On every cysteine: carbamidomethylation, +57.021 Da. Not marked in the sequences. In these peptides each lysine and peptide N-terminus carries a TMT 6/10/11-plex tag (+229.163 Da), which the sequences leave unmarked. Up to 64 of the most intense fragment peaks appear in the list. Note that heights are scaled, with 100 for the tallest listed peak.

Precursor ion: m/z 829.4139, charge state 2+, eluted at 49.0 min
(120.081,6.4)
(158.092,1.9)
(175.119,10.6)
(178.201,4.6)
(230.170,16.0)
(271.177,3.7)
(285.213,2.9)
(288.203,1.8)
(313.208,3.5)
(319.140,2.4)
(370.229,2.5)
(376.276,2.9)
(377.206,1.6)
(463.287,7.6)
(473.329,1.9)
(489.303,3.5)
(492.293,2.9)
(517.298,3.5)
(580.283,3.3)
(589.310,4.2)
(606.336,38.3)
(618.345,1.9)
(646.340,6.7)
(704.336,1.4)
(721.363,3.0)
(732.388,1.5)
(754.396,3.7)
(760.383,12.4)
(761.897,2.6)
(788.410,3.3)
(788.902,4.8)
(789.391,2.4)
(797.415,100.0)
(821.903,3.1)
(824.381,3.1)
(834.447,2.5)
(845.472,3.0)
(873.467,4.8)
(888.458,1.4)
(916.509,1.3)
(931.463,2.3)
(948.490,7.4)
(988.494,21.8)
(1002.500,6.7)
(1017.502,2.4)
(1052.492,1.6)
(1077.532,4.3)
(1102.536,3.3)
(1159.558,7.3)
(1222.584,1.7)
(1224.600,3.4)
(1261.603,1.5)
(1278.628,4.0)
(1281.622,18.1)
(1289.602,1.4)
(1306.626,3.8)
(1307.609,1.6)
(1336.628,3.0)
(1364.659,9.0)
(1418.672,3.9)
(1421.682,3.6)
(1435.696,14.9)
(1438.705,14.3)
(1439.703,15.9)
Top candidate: M[Oxidation]GFENIDNGFLR
Match confidence: 99%
PTMs: oxidation on M1
Error: -0.0 ppm
Share of listed intensity explained: 68%
Cleavages seen: 10 of 11
Protein: Peroxisomal acyl-coenzyme A oxidase 2 (Acox2, Q9QXD1)
Position in protein: 245-256
Neutral mass: 1656.813 Da
Residues whose order the peaks leave open: G9-F10
Ions assigned: imm(F) (120.081); y1-NH3 (158.092); y1 (175.119); tag ion (230.170); y2-NH3 (271.177); y2 (288.203); NGF internal (319.140); b2-CH4SO (370.229); b1 (377.206); y4 (492.293); b3-CH4SO (517.298); y5-NH3 (589.310); y5 (606.336); b4-CH4SO (646.340); y6-NH3 (704.336); y6 (721.363); b5-CH4SO (760.383); parent-CH4SO++ (797.415); b5 (824.381); y7 (834.447); b6-CH4SO (873.467); y8-NH3 (931.463); y8 (948.490); b7-CH4SO (988.494); b7 (1052.492); y9 (1077.532); b8-CH4SO (1102.536); b9-CH4SO (1159.558); y10 (1224.600); y11 (1281.622); b10-CH4SO (1306.626)

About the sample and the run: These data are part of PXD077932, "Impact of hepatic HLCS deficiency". The sample is from Mus musculus. Conditions of this sample: run type: fraction series; material: liver; genotype: Hlcs floxed; time: 24 h fasted; tmt mix: eGFP-injected control and iCre-injected Hlcs liver knockout; fraction: 1. Cleavage enzyme: trypsin. Fragmentation: HCD; instrument: Orbitrap Fusion Lumos.